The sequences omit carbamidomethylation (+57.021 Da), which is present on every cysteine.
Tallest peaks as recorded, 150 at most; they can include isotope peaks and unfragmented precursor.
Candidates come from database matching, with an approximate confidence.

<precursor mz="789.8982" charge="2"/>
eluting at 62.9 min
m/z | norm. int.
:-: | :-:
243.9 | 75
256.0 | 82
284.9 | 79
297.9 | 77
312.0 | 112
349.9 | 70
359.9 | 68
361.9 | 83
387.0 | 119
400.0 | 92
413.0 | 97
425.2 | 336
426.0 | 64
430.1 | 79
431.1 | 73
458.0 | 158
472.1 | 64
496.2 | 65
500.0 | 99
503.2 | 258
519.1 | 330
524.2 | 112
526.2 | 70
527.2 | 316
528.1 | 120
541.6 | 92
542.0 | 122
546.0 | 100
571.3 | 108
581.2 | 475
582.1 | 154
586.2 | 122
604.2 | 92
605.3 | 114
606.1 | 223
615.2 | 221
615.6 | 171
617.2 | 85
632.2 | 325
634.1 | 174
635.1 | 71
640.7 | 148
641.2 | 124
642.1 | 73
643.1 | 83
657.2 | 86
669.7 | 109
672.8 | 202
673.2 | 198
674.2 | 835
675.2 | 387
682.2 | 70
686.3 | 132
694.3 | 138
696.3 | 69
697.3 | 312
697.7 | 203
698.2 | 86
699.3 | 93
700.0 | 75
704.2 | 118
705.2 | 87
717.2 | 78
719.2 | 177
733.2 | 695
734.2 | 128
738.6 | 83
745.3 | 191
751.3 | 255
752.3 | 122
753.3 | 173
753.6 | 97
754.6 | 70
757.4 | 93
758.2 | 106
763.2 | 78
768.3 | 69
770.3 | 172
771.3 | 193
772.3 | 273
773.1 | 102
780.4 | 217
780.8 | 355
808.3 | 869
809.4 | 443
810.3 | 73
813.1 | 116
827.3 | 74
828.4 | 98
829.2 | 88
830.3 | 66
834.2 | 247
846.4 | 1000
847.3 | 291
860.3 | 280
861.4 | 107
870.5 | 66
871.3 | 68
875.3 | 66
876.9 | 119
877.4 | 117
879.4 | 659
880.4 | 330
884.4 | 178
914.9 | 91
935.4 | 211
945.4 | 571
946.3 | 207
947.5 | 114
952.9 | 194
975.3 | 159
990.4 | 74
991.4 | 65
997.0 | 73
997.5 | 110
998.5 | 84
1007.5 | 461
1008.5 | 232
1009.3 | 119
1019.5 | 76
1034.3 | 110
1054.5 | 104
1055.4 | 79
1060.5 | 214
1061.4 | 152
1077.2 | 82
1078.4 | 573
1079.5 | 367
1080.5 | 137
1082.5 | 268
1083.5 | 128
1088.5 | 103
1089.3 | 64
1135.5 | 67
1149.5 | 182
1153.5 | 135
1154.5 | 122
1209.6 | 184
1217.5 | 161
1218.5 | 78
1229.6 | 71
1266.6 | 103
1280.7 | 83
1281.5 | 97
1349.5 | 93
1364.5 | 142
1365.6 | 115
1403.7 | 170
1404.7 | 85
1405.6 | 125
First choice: YADFHVTLLGTEGR
Reliability: 0.99
PTMs: none | Molecular formula: C71H107N19O22 | Theoretical neutral mass: 1577.7838 Da | Protein: DsbA family protein (HLI17_11195, A0A7Y2W563) | Position in protein: 157-170 | Observed mass: 1577.782 Da
Explained peaks:
y5 519.1
y6 632.2
y7 745.3
y8 846.4
y9 945.4
y10 1082.5
y11 1229.6
y12++ 672.8
b3 349.9
b5 634.1
b6 733.2
b7 834.2
b9 1060.5
b11 1218.5
b12++ 674.2
a5 606.1
y6-NH3 or y11++ 615.2
p-H2O++ 780.8
b5 iso1 635.1
b6 iso1 734.2
y8 iso1 847.3
y9 iso1 946.3
b9 iso1 1061.4
y10 iso1 1083.5

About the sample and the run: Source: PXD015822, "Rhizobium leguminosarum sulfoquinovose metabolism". The origin of the sample is Rhizobium cf. leguminosarum. The sample: material: whole cell lysate; treatment: sulfoquinovose. Peptides were generated by digestion with trypsin. Measured on LTQ Orbitrap Elite (CID). Fragment tolerance: 0.5 m/z.